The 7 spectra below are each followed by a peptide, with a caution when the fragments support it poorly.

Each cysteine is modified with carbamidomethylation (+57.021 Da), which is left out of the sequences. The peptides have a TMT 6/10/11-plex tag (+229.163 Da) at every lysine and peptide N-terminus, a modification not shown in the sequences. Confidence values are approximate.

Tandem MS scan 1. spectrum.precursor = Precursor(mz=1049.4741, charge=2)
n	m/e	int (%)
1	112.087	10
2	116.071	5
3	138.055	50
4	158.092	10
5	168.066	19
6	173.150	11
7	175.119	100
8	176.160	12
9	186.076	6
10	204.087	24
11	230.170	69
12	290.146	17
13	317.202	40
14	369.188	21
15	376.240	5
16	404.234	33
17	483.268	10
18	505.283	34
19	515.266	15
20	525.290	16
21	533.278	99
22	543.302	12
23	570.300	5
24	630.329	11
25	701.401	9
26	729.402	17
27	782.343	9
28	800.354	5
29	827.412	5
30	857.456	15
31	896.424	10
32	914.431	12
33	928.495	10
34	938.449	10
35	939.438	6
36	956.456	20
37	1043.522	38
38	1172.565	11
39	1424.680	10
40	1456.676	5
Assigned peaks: none made
Interpretation: not identified

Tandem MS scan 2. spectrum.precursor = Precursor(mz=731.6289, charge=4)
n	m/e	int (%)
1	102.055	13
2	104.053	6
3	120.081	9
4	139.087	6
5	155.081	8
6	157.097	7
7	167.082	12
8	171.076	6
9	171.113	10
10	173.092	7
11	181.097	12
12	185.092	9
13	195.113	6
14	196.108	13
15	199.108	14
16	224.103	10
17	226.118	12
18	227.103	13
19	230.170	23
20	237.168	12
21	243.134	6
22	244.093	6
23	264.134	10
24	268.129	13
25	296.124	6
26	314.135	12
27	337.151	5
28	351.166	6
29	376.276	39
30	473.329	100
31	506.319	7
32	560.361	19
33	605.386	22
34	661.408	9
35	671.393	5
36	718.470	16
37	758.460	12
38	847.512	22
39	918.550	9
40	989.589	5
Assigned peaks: none made
Interpretation: unidentified

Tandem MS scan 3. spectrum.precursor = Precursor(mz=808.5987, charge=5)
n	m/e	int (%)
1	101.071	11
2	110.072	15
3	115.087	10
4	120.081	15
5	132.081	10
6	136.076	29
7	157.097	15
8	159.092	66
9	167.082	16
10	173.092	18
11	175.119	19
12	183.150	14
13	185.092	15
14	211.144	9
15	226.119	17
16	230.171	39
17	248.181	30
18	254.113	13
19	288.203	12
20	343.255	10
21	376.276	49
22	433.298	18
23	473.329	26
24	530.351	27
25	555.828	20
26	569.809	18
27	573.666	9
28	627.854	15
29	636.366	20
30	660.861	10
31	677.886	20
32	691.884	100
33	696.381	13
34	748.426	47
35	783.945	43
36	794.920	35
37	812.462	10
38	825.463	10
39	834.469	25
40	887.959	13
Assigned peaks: none made
Interpretation: no peptide assigned

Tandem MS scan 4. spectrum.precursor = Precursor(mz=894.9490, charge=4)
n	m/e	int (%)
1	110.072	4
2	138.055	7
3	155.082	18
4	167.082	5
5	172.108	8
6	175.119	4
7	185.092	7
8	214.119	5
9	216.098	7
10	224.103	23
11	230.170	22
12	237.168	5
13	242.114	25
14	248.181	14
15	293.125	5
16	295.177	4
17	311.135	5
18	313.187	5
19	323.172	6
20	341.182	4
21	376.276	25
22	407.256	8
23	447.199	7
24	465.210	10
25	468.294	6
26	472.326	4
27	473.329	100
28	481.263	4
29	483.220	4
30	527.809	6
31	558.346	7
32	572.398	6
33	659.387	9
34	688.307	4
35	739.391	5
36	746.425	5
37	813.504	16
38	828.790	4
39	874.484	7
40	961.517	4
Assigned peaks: none made
Interpretation: no reliable match

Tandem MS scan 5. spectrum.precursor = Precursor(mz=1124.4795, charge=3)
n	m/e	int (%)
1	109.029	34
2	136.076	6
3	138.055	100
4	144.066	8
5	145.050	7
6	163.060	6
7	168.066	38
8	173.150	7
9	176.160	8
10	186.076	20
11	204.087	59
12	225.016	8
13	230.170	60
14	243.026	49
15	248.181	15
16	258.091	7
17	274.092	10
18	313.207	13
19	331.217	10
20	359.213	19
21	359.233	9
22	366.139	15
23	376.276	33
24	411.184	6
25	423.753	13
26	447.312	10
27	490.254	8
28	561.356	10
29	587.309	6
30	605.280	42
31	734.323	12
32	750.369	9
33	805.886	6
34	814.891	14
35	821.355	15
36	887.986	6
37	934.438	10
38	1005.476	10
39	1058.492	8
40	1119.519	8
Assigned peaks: none made
Interpretation: unidentified

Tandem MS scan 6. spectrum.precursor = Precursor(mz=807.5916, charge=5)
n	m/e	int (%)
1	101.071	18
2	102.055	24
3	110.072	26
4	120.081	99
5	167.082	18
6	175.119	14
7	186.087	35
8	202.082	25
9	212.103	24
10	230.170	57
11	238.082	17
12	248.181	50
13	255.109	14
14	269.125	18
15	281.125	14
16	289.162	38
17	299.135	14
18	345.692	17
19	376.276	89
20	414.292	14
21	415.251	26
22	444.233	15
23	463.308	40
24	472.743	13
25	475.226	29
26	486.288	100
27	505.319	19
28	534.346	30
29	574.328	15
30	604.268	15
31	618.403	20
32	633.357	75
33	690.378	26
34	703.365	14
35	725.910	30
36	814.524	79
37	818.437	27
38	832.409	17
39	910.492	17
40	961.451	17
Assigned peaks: none made
Interpretation: no peptide assigned

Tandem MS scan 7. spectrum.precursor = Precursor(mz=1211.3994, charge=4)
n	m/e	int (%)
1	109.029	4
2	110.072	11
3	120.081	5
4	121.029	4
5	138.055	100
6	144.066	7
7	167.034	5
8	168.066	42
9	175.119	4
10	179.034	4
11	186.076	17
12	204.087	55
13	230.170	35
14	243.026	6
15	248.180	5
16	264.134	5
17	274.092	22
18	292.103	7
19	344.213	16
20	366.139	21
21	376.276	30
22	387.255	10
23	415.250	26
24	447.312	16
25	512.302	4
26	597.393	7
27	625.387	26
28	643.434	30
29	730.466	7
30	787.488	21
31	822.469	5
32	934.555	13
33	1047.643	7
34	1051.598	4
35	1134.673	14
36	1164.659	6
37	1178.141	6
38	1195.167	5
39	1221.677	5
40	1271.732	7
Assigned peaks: none made
Interpretation: no reliable match

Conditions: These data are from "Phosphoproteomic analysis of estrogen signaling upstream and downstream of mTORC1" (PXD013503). Source species: Homo sapiens. Mass spectrometer used: Q Exactive.